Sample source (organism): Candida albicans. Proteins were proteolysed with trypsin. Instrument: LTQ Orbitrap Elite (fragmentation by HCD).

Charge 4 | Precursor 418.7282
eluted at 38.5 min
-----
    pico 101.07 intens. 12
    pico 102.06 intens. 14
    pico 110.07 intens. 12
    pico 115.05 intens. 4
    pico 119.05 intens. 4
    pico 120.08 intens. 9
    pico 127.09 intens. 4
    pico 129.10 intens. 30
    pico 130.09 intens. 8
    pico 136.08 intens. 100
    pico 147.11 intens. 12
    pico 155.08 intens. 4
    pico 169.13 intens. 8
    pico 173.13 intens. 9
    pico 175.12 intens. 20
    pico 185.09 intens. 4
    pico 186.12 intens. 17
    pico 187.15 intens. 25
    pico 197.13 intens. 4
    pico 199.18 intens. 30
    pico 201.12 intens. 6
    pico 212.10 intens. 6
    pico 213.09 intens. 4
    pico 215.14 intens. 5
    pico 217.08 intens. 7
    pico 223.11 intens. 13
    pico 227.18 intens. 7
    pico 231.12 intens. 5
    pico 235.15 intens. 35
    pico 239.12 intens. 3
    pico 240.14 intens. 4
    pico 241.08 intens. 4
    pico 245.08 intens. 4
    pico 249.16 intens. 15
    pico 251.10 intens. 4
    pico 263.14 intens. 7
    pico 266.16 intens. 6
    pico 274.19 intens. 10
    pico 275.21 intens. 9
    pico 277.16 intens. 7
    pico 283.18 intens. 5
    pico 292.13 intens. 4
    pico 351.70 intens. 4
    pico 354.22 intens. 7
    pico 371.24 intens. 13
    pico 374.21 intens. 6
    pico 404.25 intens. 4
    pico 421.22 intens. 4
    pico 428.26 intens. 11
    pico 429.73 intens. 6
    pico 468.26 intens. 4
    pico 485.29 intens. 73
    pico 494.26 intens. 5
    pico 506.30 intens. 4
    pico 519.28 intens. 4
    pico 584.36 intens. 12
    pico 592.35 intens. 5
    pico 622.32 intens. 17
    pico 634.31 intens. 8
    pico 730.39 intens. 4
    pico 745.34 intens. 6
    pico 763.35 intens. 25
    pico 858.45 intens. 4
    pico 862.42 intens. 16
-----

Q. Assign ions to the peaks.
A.
| m/z | ion |
|---|---|
| 175.12 | y1 +R |
| 274.19 | y2 +V |
| 371.24 | y3 +P |
| 186.12 | y3 2+ |
| 428.26 | y4 +G |
| 485.29 | y5 +G |
| 584.36 | y6 +V |
| 266.16 | b2 +KH |
| 730.39 | b6 |
| 858.45 | b7 +Q |
| 429.73 | b7 2+ |
| 494.26 | b8 2+ +E |
| 354.22 | y3-NH3 |
| 468.26 | y5-NH3 |
| 421.22 | b7-NH3 2+ |
| 115.05 | int. GG |
| 127.09 | int. GP-CO |
| 155.08 | int. GP |
| 169.13 | int. PV-CO |
| 173.13 | int. LS-CO |
| 187.15 | int. TL-CO |
| 197.13 | int. PV |
| 201.12 | int. LS |
| 212.10 | int. GGP |
| 215.14 | int. TL |
| 223.11 | int. SY-CO |
| 239.12 | int. HT |
| 251.10 | int. SY |
| 292.13 | int. YQ |
| 101.07 | immonium Q |
| 102.06 | immonium E |
| 110.07 | immonium H |
| 136.08 | immonium Y |

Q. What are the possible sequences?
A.
  KHTLSYQETVGGPVR 99%
Further peaks fit a co-eluting peptide: ILYVEDDEKK/3 at m/z 417.89, with y1 147.11, b2 227.18, y2 275.21, y3 404.25, y4 519.28, y5 634.31, y6 763.35, y7 862.42